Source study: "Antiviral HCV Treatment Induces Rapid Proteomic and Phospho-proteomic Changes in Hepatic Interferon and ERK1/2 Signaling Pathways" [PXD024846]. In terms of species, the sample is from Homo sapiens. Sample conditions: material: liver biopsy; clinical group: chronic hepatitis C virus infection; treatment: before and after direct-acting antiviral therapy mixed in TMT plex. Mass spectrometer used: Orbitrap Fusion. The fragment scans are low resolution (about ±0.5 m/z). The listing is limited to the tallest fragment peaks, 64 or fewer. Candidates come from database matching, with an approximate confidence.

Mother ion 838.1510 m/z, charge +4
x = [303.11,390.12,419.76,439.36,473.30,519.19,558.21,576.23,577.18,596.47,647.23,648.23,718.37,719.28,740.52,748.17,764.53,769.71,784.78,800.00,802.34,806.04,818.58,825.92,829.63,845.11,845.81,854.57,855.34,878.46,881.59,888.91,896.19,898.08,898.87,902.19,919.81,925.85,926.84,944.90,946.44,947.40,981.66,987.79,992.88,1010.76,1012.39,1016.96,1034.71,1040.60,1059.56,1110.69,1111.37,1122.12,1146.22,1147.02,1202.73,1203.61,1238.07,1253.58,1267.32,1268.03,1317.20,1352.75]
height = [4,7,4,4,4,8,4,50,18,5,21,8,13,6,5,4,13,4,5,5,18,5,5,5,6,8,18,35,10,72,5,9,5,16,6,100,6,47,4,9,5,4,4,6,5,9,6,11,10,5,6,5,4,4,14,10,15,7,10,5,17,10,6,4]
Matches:
1. (+229.16)-RVS(+79.97)GEPQQSGDGSLSPQAEAIEVAAGESAGR [40%]
2. (+229.16)-RVSGEPQQSGDGSLS(+79.97)PQAEAIEVAAGESAGR [30%]
3. (+229.16)-RVSGEPQQSGDGS(+79.97)LSPQAEAIEVAAGESAGR [15%]
4. (+229.16)-RVSGEPQQS(+79.97)GDGSLSPQAEAIEVAAGESAGR [15%]
Same sequence; the site is what is uncertain.
Protein: Chloride intracellular channel protein 6 (CLIC6, Q96NY7)
Taxon: Homo sapiens
Neutral mass: 3348.575 Da
Fragment matches for the leading candidate: 303.11 y3, 390.12 y4, 519.19 y5, 558.21 y6-H2O, 576.23 y6, 577.18 y6 M+1, 596.47 b8^2+, 647.23 y7, 648.23 y7 M+1, 718.37 y8, 719.28 y8 M+1, 740.52 b5-H3PO4, 854.57 b14^2+, 878.46 y18^2+, 888.91 b15-H2O^2+, 898.08 b15^2+, 1010.76 b17^2+, 1059.56 y11, 1110.69 b19^2+, 1146.22 b20^2+, 1202.73 b21^2+, 1267.32 b22^2+, 1268.03 b23-H3PO4^2+